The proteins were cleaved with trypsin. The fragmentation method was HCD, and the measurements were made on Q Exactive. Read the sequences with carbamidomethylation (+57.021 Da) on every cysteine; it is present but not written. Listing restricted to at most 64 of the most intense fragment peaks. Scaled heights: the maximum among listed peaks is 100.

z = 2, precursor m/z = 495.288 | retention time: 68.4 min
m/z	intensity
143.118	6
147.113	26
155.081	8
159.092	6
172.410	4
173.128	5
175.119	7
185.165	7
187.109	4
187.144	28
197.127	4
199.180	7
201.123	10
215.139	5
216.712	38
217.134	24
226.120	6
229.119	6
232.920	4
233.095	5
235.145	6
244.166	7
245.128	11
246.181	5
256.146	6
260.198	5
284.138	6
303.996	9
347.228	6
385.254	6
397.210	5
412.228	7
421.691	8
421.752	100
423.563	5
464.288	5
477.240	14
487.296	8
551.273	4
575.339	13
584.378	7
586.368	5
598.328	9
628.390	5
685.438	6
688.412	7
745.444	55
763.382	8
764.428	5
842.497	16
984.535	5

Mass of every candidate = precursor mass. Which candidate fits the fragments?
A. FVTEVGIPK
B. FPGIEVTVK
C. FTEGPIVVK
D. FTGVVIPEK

FPGIEVTVK (B). Ion matches (b and y): 5 for A, 8 for B, 4 for C and 3 for D.

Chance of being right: 0.99
Peak labels:
y1 147.113
int. PG 155.081
int. VT-CO 173.128
int. VT 201.123
y4-NH3²⁺ 215.139
a2 217.134
int. EV 229.119
b2 245.128
y2 246.181
b3-H2O 284.138
y3 347.228
int. PGIE 397.210
y8²⁺ 421.752
y5 575.339
y7 745.444
y8 842.497